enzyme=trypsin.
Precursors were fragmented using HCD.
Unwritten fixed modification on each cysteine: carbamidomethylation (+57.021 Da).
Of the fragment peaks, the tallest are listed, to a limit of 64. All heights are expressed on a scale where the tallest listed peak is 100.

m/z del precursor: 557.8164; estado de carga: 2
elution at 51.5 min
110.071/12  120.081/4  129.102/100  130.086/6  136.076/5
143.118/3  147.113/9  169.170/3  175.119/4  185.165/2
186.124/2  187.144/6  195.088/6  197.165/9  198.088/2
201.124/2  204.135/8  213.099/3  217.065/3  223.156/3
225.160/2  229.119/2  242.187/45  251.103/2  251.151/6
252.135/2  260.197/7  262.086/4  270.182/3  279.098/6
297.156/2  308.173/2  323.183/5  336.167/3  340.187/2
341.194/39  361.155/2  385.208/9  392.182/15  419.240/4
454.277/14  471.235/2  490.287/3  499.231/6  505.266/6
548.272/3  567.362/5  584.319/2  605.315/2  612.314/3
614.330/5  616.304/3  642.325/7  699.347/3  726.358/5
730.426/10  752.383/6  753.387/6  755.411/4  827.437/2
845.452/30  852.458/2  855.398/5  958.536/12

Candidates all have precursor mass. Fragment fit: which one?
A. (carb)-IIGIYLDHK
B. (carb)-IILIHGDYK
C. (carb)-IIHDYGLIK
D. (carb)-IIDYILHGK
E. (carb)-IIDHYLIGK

Result: D, (carb)-IIDYILHGK.

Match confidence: 99%
Peaks accounted for:
- imm(H), 110.071
- a1, 129.102
- y1-NH3, 130.086
- imm(Y), 136.076
- y1, 147.113
- y2-H2O, 186.124
- int HG, 195.088
- int ID-CO, 201.124
- y2, 204.135
- int LH-CO, 223.156
- int ID, 229.119
- a2, 242.187
- int DY-CO, 251.103
- int LH, 251.151
- b2, 270.182
- int DY, 279.098
- int LHG, 308.173
- y3-H2O, 323.183
- y3, 341.194
- b3, 385.208
- int IDY, 392.182
- y4, 454.277
- int IDYI, 505.266
- b4, 548.272
- y5, 567.362
- y6, 730.426
- y7-H2O, 827.437
- y7, 845.452
- y8, 958.536